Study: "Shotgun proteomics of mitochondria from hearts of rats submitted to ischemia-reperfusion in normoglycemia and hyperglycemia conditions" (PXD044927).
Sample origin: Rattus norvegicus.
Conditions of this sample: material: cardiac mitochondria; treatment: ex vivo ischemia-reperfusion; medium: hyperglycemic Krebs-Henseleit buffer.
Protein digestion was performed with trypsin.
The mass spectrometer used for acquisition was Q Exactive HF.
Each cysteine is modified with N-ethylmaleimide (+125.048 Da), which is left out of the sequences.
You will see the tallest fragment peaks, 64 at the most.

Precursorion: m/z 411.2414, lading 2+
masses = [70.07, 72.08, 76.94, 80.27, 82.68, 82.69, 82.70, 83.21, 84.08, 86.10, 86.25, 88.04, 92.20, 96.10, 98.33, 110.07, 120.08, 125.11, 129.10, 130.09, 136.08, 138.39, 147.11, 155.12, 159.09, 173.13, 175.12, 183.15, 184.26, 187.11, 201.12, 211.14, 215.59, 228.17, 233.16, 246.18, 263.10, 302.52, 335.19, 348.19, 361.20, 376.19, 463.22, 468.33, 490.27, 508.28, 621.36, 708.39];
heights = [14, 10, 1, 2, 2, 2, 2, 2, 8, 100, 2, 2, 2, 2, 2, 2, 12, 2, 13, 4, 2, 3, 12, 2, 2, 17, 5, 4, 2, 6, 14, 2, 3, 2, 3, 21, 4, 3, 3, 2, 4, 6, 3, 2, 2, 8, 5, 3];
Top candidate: LSIFDVK (0.99)
Modified residues: none
Calculated monoisotopic mass: 820.4695 Da
Share of listed intensity explained: 76%
Bonds covered: 6 of 6
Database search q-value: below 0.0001
Protein's organism: Rattus norvegicus
Order taken from the database: none
Explained peaks: imm L/I = 86.10, y2 = 246.18, a2 = 173.13, b2 = 201.12, y1-H2O = 129.10, y1 = 147.11, imm F = 120.08, imm V = 72.08, imm K-NH3 = 84.08, y4 = 508.28, IFD internal = 376.19, y5 = 621.36, y1-NH3 = 130.09, y3 = 361.20, FD internal = 263.10, y6 = 708.39, SIFD internal = 463.22, SIF internal = 348.19, y2-H2O = 228.17, imm D = 88.04, y4-H2O = 490.27